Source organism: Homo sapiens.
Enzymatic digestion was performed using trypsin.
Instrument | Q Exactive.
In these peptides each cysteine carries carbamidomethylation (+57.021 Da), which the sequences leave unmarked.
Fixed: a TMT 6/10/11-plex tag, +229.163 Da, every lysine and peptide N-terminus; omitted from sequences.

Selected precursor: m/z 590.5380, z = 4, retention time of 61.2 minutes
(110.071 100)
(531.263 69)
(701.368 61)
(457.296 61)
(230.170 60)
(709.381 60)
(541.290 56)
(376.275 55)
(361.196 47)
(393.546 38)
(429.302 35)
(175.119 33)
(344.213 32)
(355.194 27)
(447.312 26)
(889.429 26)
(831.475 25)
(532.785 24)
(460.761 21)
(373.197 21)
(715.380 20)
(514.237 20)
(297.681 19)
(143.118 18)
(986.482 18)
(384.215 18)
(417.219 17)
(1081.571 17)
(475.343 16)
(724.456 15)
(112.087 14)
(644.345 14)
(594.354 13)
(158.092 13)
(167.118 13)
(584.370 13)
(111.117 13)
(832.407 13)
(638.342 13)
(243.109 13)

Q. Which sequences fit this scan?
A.
1) GGLHDFRS(ph)PPPGMGLNQNR, 99%

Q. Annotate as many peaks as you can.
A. 175.119 y_1 | 417.219 y_3 | 531.263 y_4 | 644.345 y_5 | 701.368 y_6 | 832.407 y_7 | 889.429 y_8 | 986.482 y_9 | 344.213 b_2 | 457.296 b_3 | 594.354 b_4 | 297.681 b_4(2+) | 709.381 b_5 | 355.194 b_5(2+) | 158.092 y_1-NH3 | 514.237 y_4-NH3 | 1081.571 b_8-H3PO4 | 541.290 b_8-H3PO4(2+) | 638.342 b_10-H3PO4(2+) | 715.380 b_12-H3PO4(2+) | 429.302 a_3 | 243.109 internal-NQ | 110.071 imm. H | 112.087 imm. R-NH3 | 230.170 tag ion

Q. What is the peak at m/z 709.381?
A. The ion b_5 accounts for m/z 709.381: the first 5 residues (GGLHD), charge 1+.

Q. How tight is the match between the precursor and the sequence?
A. The error is -1.1 ppm relative to the theoretical m/z of 590.5387.